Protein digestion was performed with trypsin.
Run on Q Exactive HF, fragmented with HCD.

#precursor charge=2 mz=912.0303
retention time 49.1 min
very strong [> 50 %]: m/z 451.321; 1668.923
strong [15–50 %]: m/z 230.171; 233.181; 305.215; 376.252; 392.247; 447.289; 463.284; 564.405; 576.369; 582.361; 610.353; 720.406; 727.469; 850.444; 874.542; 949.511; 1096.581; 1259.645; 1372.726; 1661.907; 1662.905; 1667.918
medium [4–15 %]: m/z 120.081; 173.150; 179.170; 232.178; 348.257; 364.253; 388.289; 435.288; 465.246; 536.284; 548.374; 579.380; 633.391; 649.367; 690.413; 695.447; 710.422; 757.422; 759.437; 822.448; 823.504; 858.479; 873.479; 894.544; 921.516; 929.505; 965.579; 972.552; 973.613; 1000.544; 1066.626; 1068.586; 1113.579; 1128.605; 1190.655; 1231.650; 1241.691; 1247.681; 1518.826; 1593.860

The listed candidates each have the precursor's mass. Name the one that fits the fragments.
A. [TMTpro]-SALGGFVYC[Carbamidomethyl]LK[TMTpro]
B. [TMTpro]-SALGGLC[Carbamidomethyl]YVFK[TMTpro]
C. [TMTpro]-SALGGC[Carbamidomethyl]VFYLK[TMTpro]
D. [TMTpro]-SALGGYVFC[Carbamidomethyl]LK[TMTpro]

Candidate C, [TMTpro]-SALGGC[Carbamidomethyl]VFYLK[TMTpro].

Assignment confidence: fairly high, 90%
Identified fragments:
  451.32 y1+
  564.41 y2+
  727.47 y3+
  874.54 y4+
  973.61 y5+
  1190.66 y7+
  1247.68 y8+
  392.25 b1+
  463.28 b2+
  576.37 b3+
  633.39 b4+
  690.41 b5+
  850.44 b6+
  949.51 b7+
  1096.58 b8+
  1259.65 b9+
  1372.73 b10+
  364.25 a1+
  435.29 a2+
  548.37 a3+
  822.45 a6+
  921.52 a7+
  1068.59 a8+
  1231.65 a9+
  120.08 imm. F
  305.22 tag ion